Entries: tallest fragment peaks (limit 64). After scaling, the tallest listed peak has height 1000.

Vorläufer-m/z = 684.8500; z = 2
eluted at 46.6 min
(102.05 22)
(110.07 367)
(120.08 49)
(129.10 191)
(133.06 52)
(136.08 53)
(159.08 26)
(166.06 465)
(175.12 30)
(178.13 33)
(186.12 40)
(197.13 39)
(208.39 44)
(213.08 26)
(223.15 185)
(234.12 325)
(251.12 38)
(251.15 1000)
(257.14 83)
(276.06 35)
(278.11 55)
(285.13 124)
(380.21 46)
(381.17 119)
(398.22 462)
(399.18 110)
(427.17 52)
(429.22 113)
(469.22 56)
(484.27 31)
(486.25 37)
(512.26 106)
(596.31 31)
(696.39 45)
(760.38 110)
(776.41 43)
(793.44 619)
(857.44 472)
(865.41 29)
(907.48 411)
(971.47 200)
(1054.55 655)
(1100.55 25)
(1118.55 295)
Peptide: IHFNPPLPM[Oxidation]MR (prob. 0.55); or IHFNPPLPMM[Oxidation]R (prob. 0.40)
Protein's organism: Homo sapiens
Ions assigned, taking the likeliest candidate: 251.15 [b2]; 1054.55 [y9-CH4SO]; 793.44 [y7-CH4SO]; 857.44 [y7]; 398.22 [b3]; 907.48 [y8-CH4SO]; 110.07 [imm(H)]; 1118.55 [y9]; 971.47 [y8]; 223.15 [a2]; 285.13 [internal HF]; 429.22 [y7 2+]; 399.18 [internal HFN]; 760.38 [y6]; 512.26 [b4]; 257.14 [internal HF-CO]; 120.08 [imm(F)]; 380.21 [b3-H2O]; 696.39 [y6-CH4SO]; 486.25 [y4-CH4SO]; 484.27 [a4]; 175.12 [y1]

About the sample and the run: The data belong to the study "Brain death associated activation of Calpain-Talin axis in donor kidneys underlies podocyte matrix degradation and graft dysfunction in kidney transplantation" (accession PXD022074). Taxon: Homo sapiens. Experimental condition: run type: fraction series; material: kidney cortex biopsy, pooled; fraction: gel slice 12. Digestion of the proteins employed trypsin. MS instrument: Q Exactive HF.